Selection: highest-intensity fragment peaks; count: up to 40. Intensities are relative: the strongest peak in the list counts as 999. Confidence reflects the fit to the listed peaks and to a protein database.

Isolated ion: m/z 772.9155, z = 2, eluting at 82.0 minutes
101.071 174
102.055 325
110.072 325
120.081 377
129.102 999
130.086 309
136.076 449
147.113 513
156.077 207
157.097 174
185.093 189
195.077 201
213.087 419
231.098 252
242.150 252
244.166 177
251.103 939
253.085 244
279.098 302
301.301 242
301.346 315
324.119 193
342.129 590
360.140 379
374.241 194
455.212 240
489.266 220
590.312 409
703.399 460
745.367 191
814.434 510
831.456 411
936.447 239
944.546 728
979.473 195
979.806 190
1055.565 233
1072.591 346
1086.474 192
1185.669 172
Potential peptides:
- ETELQLQLTDNLK - 0.99
Mods: none
Chemical formula: C66H113N17O25
Calculated monoisotopic mass: 1543.8094 Da
Mass error: +4.6 ppm
Bond coverage: 10 of 12
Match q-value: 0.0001
Protein: FK506-binding protein 15 (Fkbp15, Q6P9Q6)
Interpreted peaks: 147.113 is y1; 374.241 is y3; 489.266 is y4; 590.312 is y5; 703.399 is y6; 831.456 is y7; 944.546 is y8; 1072.591 is y9; 1185.669 is y10; 231.098 is b2; 360.140 is b3; 129.102 is y1-H2O; 130.086 is y1-NH3; 814.434 is y7-NH3; 1055.565 is y9-NH3; 213.087 is b2-H2O; 342.129 is b3-H2O; 455.212 is b4-H2O; 102.055 is a1; 242.150 is int LQ; 101.071 is immonium Q

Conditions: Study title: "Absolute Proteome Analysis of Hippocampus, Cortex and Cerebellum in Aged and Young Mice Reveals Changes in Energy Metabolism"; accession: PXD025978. Source organism: Mus musculus. Recorded for this sample: strain: C57BL/10J; extract: SDS lysate, MED FASP LysC and trypsin digest. Proteins were proteolysed with trypsin. The instrument in this experiment was Q Exactive HF; ions were fragmented by HCD.